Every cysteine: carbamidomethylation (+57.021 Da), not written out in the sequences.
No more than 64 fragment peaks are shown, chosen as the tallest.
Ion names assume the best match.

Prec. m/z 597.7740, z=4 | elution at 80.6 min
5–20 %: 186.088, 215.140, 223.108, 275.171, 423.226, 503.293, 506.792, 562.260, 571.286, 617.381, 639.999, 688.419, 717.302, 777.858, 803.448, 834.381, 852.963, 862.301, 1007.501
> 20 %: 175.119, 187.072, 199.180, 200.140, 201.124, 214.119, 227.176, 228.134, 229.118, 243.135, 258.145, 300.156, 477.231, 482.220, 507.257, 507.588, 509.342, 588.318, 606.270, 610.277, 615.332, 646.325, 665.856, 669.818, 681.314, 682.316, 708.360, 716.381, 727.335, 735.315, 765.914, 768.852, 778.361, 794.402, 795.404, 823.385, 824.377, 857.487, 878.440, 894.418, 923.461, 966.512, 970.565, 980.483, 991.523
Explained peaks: 275.171 y2, 477.231 y4, 606.270 y5, 735.315 y6, 834.381 y7, 571.286 b6, 669.818 b12^2+, 727.335 b13^2+, 777.858 b14^2+, 258.145 y2-NH3, 717.302 y6-H2O, 768.852 b14-H2O^2+, 778.361 b14^2+ 13C
ID: KGNVGDTKDEFFDTVEESDQK, probability 0.90
PTMs: none | Elemental formula: C101H154N26O41 | Mass error: -4.0 ppm | Explained intensity: 18% | Backbone bonds with an ion: 8 of 20 | Organism: Saccharomyces cerevisiae | Observed mass: 2387.067 Da | Order not shown by the fragments: K1-D6, T7-F12, S18-D19, Q20-K21
Probable second peptide in the scan: GGVGQLAQFCR, 2+, precursor 596.80. Ions: 175.119 y1, 214.119 b3, 482.220 y3, 610.277 y4, 681.314 y5, 794.402 y6

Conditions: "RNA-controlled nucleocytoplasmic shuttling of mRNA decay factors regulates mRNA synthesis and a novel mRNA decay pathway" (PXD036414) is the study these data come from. The origin of the sample is Saccharomyces cerevisiae. Sample details: treatment: anti-FLAG pull-down (bait Xrn1-FLAG); extract: SDS-PAGE in-gel tryptic digest. Digest: trypsin. Fragmentation: HCD; instrument: Q Exactive.